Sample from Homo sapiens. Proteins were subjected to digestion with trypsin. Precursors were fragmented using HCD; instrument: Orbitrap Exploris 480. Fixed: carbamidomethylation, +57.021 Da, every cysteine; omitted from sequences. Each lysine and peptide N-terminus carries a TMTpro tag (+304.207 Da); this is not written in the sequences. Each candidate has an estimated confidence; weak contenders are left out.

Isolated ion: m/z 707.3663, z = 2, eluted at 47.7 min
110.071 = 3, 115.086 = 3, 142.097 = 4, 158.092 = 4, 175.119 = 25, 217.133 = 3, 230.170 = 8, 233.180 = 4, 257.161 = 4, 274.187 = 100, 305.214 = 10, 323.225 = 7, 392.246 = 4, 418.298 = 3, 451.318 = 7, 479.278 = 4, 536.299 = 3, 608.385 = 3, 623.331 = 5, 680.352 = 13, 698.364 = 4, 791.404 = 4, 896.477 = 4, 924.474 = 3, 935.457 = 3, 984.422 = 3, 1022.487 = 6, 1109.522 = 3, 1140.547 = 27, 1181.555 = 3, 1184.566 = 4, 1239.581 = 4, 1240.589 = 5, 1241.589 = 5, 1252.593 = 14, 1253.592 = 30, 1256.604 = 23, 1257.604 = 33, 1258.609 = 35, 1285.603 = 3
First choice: SSGSGPFTDVR - almost certain
Molecular formula: C54[13C]7H97N15[15N]2O21
Matched intensity: 52%
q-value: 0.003
From protein: Fibronectin (FN1, P02751)
Location: 280-290
Species: Homo sapiens
Order not shown by the fragments: P6-F7, T8-D9
What each peak is:
  158.092 y1-17
  175.119 y1
  257.161 y2-17
  274.187 y2
  305.214 intact tag
  392.246 b1
  479.278 b2
  536.299 b3
  623.331 b4
  680.352 b5
  698.364 parent-18(2+)
  791.404 y7
  896.477 a7
  924.474 b7
  935.457 y9
  1022.487 y10
  1140.547 b9